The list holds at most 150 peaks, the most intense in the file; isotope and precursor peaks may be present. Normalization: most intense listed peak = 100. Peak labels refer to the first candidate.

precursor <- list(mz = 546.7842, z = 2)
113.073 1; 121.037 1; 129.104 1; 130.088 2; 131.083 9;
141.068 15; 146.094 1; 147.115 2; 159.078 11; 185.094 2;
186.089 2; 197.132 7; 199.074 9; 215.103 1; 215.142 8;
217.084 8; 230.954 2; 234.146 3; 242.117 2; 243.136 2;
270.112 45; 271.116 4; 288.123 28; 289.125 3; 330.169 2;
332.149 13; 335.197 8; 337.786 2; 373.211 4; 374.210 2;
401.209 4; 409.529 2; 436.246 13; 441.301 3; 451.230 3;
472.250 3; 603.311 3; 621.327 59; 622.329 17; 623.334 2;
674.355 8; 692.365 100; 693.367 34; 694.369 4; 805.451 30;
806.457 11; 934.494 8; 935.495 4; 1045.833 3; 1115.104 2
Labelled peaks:
147.12,y1+ +K
234.15,y2+ +S
335.20,y3+ +T
436.25,y4+ +T
621.33,y6+ +GQ
692.37,y7+ +A
805.45,y8+ +I
934.49,y9+ +E
159.08,b2+ +AS
288.12,b3+ +E
401.21,b4+ +I
472.25,b5+ +A
129.10,y1-H2O+
130.09,y1-NH3+
603.31,y6-H2O+
674.36,y7-H2O+
141.07,b2-H2O+
270.11,b3-H2O+
131.08,a2+
373.21,a4+
186.09,internal GQ
199.07,internal SE-H2O
215.14,internal EI-CO
217.08,internal SE
243.14,internal EI
330.17,internal SEI
271.12,b3-H2O+ isotope
289.13,b3+ isotope
374.21,a4+ isotope
622.33,y6+ isotope
623.33,y6+ 2nd isotope
693.37,y7+ isotope
694.37,y7+ 2nd isotope
806.46,y8+ isotope
935.50,y9+ isotope
Proposed peptide: ASEIAGQTTSK
Est. probability: 0.99
Alternative assignments: n/a
Modifications: none
Calculated monoisotopic mass: 1091.5459 Da
Mass error: +7.3 ppm
Explained intensity: 91%
Protein: Short/branched chain specific acyl-CoA dehydrogenase, mitochondrial (ACADSB, P45954)
Residues: 374-384
Organism: Homo sapiens
Neutral mass: 1091.554 Da

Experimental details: Source species: Homo sapiens. Fragmentation technique: HCD.